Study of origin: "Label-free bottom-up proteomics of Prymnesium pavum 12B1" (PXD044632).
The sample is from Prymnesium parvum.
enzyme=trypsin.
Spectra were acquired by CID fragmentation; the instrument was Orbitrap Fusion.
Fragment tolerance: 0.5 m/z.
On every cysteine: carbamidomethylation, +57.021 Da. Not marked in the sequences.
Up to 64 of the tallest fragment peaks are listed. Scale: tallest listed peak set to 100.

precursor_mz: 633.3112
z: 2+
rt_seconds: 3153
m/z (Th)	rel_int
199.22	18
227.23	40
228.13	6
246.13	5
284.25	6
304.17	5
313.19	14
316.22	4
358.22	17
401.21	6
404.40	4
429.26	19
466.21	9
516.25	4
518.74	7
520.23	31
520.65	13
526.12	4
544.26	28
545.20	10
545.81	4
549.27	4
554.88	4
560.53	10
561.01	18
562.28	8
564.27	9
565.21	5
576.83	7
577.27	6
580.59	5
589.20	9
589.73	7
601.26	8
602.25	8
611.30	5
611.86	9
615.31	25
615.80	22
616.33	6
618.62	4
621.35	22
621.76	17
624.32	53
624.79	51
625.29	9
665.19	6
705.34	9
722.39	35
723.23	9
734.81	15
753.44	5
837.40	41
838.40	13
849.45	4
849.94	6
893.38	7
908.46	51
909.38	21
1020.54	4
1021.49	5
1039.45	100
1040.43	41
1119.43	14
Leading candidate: ILMADGTCSAVK - 99%
Mods: only the fixed ones
Calculated monoisotopic mass: 1264.6155 Da
Precursor mass error: -6.1 ppm
Share of listed intensity explained: 63%
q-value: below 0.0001
Protein match: GTP cyclohydrolase II (AB1Y20_001569, A0AB34K846)
Protein's organism: Prymnesium parvum
Observed mass: 1264.608 Da
Assigned peaks:
| m/z | ion |
|---|---|
| 1039.45 | y10 |
| 624.32 | precursor-H2O 2+ |
| 908.46 | y9 |
| 1040.43 | y10 13C |
| 837.40 | y8 |
| 227.23 | b2 |
| 722.39 | y7 |
| 520.23 | y10 2+ |
| 544.26 | b5 |
| 909.38 | y9 13C |
| 429.26 | b4 |
| 199.22 | a2 |
| 358.22 | b3 |
| 1119.43 | b11 |
| 838.40 | y8 13C |
| 545.20 | b5 13C |
| 705.34 | y7-NH3 |
| 564.27 | y5 |
| 723.23 | y7 13C |
| 601.26 | b6 |
| 576.83 | y11 2+ |
| 401.21 | a4 |
| 665.19 | y6 |
| 1021.49 | y10-H2O |
| 246.13 | y2 |
| 565.21 | y5 13C |
| 1020.54 | b10 |
| 516.25 | a5 |
| 404.40 | y4 |